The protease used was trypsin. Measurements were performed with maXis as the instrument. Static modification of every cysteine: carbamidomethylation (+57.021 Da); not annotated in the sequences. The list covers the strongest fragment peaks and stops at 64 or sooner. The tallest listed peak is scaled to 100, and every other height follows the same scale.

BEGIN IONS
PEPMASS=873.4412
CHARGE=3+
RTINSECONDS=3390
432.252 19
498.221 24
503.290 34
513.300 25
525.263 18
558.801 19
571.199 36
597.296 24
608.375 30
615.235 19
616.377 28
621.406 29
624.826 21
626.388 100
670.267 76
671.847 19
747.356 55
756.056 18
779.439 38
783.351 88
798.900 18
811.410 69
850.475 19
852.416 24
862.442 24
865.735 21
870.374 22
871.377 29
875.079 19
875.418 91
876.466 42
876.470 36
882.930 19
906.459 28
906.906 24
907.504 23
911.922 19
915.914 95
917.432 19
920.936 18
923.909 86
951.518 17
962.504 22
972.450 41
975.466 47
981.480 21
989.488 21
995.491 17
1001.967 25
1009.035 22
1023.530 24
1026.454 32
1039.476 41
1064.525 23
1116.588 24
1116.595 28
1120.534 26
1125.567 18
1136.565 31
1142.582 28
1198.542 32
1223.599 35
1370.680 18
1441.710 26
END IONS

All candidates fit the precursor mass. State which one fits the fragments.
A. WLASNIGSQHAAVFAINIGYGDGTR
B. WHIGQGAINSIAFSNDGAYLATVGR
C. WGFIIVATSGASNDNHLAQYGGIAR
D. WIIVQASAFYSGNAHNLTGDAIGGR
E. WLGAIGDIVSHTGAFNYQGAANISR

(B)
Ion matches (b and y): 1 for A, 14 for B, 0 for C, 1 for D and 0 for E.

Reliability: 99%
Labelled peaks: 811.41 -> y24(3+), 779.44 -> y7, 1223.60 -> y12, 503.29 -> y5, 1136.57 -> y11, 616.38 -> y6, 1441.71 -> y14, 1001.97 -> b19(2+), 907.50 -> y9, 1064.53 -> b10, 624.83 -> b12(2+), 432.25 -> y4, 911.92 -> b18-NH3(2+), 850.48 -> y8, 798.90 -> b15(2+), 1370.68 -> y13